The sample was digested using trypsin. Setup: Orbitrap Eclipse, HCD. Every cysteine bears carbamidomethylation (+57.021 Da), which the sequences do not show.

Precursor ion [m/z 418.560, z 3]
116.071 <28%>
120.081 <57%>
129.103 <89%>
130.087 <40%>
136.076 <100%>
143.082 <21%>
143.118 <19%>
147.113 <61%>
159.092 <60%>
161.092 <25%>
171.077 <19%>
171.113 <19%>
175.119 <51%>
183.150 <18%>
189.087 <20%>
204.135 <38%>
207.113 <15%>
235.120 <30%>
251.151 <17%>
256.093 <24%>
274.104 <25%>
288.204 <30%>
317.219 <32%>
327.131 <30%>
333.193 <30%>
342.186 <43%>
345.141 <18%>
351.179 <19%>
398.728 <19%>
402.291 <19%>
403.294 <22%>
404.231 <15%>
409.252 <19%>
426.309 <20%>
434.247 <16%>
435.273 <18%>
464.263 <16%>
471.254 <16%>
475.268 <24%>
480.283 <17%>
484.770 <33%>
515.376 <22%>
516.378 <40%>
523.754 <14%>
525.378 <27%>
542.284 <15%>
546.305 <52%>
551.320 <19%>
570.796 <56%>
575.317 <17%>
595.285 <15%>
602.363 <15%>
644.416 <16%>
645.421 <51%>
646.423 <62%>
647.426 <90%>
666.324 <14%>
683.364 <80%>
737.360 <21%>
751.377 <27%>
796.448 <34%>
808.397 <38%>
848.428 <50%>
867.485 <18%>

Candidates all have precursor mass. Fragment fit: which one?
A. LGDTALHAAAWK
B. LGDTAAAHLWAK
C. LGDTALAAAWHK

Answer: A, LGDTALHAAAWK.

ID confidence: 99%
What each peak is:
y1-H2O 129.103
y6 683.364
y1 147.113
Imm-W 159.092
y11(2+) 570.796
y5 546.305
y6(2+) 342.186
y1-NH3 130.087
y7 796.448
y9(2+) 484.770
y2 333.193
GDT internal 274.104
GDT-H2O internal 256.093
y4 475.268
a2 143.118
b2 171.113
HAAA internal 351.179
y7(2+) 398.728
GDTA internal 345.141
y8 867.485
y8(2+) 434.247
y10(2+) 542.284
y3 404.231